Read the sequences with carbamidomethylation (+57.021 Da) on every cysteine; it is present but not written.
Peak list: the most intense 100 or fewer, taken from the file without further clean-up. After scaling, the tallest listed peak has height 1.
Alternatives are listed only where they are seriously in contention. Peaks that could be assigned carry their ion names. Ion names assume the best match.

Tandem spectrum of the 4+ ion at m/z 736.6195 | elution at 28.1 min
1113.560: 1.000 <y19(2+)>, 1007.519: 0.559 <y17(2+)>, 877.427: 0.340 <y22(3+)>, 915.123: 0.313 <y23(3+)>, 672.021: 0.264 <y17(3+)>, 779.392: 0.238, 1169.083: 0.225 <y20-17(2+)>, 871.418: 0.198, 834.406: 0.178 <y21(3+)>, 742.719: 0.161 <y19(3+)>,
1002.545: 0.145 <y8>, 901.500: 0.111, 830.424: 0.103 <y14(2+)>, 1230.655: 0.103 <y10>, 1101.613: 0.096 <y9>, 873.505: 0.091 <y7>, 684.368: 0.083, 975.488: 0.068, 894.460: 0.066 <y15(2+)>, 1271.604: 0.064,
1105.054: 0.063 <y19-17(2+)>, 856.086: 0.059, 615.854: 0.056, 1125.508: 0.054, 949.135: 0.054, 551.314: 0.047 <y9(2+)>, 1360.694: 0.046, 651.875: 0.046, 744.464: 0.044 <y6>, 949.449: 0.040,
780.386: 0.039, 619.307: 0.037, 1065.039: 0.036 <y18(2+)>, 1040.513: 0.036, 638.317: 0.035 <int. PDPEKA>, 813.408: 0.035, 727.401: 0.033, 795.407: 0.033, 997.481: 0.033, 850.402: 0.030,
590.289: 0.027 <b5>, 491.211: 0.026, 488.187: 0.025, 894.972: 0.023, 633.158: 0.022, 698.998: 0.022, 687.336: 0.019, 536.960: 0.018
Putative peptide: VTIEM(+15.99)QPDPEKATQEEVEEKNILEK, almost certain, 99%
Elemental formula: C125H207N31O48S; Mass error: +2.0 ppm; Explained intensity: 72%; Backbone bonds with an ion: 14 of 24; Neutral mass: 2942.449 Da

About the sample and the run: Species of origin: Arabidopsis thaliana. Recorded for this sample: material: rosette leaf, StrepTactin affinity eluate. Protein digestion was performed with trypsin. Spectra were acquired on Q Exactive.